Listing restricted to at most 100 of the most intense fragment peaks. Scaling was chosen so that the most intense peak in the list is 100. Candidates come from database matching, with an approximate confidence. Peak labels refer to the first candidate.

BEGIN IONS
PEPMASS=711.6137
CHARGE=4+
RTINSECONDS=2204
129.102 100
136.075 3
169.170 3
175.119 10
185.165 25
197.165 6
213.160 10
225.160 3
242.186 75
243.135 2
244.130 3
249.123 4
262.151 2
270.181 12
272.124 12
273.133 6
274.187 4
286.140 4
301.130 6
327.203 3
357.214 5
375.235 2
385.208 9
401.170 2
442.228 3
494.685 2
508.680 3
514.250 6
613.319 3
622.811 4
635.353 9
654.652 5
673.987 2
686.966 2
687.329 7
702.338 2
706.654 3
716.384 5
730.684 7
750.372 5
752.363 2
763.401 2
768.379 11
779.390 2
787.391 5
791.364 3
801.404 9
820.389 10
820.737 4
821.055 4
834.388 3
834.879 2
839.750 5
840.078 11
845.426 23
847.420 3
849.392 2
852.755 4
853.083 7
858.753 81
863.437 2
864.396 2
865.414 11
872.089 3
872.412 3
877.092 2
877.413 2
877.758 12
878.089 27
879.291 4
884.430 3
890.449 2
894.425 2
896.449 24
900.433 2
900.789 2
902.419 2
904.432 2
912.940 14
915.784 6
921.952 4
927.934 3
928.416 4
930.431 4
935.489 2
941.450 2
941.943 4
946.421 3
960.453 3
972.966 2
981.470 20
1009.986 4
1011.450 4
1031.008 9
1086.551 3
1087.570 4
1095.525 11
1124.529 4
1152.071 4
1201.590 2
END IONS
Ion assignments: y1 +R = 175.119, y2 +S = 262.151, y3 +I = 375.235, y6 +HGF = 716.384, y7 +E = 845.426, y8 +D = 960.453, y10 2+ +RQ = 622.811, y11 2+ +E = 687.329, y13 2+ +HE = 820.389, y14 2+ +K = 884.430, y15 2+ +G = 912.940, y16 2+ +H = 981.470, y16 3+ = 654.652, y17 2+ +V = 1031.008, y18 2+ +E = 1095.525, y18 3+ = 730.684, y19 2+ +I = 1152.071, y19 3+ = 768.379, y20 3+ +V = 801.404, y21 3+ +D(cam) = 858.753, y22 3+ +G = 877.758, b2 +VL = 213.160, b3 +G = 270.181, b4 +D(cam) = 442.228, b23 3+ = 890.449, y15-NH3 2+ = 904.432, a2 = 185.165, a3 = 242.186, IE internal = 243.135, D(cam)V-CO internal = 244.130, D(cam)V internal = 272.124, D(cam)VI internal = 385.208, D(cam)VIE internal = 514.250, y22 3+ 13C = 878.089
Putative peptide: VLGD(cam)VIEVHGKHEERQDEHGFISR [40%]; (cam)-VLGDVIEVHGKHEERQDEHGFISR [30%]

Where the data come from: Biological source: Homo sapiens. Experimental condition: material: lens fiber cells; extract: urea-insoluble fraction; lens region: outer nucleus. Digested with trypsin. The measurements used Q Exactive as the mass spectrometer and HCD for fragmentation.